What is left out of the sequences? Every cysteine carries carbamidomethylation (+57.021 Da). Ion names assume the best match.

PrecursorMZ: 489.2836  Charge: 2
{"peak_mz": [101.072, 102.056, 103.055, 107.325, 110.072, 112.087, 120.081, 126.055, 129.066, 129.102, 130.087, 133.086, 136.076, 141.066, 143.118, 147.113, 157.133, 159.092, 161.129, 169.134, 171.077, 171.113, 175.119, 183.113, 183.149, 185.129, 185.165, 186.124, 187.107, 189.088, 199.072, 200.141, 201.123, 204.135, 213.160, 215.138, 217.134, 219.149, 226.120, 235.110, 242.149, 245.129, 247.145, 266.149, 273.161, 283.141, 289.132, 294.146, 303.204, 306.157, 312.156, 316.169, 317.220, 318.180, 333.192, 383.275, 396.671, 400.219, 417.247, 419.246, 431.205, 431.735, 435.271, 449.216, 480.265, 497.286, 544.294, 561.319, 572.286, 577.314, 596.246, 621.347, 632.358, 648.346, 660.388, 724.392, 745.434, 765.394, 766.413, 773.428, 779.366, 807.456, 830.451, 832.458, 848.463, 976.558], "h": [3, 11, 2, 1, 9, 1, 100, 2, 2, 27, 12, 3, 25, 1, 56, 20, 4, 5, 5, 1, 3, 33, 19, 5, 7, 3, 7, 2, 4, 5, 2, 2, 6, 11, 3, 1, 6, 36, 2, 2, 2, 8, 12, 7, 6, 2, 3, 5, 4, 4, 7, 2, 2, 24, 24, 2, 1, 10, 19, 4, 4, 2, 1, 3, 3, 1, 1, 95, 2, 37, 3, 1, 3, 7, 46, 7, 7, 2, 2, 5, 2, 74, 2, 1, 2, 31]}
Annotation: 112.09 = Imm-R-17; 120.08 = Imm-F; 143.12 = a2; 157.13 = int(AL-28); 171.11 = b2; 175.12 = y1; 185.13 = int(AL); 219.15 = int(VF-28); 242.15 = int(VAA); 247.15 = int(VF); 289.13 = y2-17; 306.16 = y2; 316.17 = int(ALM); 318.18 = b3; 417.25 = b4; 419.25 = y3; 544.29 = y5-17; 561.32 = y5; 660.39 = y6; 807.46 = y7
Candidate sequences: {"AVFVAALMR": "almost certain, 99%"}
PTMs: none
Molecular formula: C45H76N12O10S
Monoisotopic mass: 976.5528 Da
Mass error: -0.2 ppm
Source protein: Uncharacterized protein (Tb07.21H15.460, Q57XR8)
Protein positions: 215-223
Species: Trypanosoma brucei
Neutral mass: 976.553 Da

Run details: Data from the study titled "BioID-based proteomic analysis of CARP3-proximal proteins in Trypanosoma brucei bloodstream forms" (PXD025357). Organism of origin: Trypanosoma brucei. Recorded for this sample: material: cells; time: bloodstream form. Proteolytic enzyme: trypsin. What were the spectra measured on? Q Exactive. Multiply charged fragments may be listed at their singly charged m/z, since the data were charge-deconvoluted.